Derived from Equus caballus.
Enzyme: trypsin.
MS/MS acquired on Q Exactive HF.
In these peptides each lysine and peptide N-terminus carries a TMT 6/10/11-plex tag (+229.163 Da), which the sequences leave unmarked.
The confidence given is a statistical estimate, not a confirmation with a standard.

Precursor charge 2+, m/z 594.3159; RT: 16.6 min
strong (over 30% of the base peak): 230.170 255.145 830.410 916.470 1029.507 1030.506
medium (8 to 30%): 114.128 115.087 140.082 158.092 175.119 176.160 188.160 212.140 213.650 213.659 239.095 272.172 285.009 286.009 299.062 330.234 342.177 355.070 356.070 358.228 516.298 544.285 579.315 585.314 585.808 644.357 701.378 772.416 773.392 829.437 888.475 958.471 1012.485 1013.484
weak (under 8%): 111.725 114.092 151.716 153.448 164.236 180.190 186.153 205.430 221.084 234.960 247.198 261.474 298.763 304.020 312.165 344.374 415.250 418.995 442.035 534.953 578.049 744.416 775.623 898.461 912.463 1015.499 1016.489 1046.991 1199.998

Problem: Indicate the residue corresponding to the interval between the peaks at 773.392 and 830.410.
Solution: For a gap of 57.018, the match is glycine (G), with residue mass 57.021.

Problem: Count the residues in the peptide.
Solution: The peptide has 10 residues.

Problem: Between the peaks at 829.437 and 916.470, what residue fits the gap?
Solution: It works out to 87.033, which fits serine (S) (residue mass 87.032).

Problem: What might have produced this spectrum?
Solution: QGTQGAGSPR
Confidence: 99%
Close rivals: n/a

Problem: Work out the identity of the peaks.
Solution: y2-NH3 (255.145) | cleaved tag (230.170) | y9 (830.410) | b8 (916.470) | a1 (330.234) | b1 (358.228) | y1 (175.119) | y2 (272.172) | b5 (701.378) | b7 (829.437) | a8 (888.475) | b4 (644.357) | y1-NH3 (158.092) | b6 (772.416) | b3 (516.298) | precursor-NH3++ (585.808) | precursor-H2O++ (585.314) | y6 (544.285) | y3-NH3 (342.177) | y8 (773.392) | b8-H2O (898.461) | b2 (415.250) | a6 (744.416)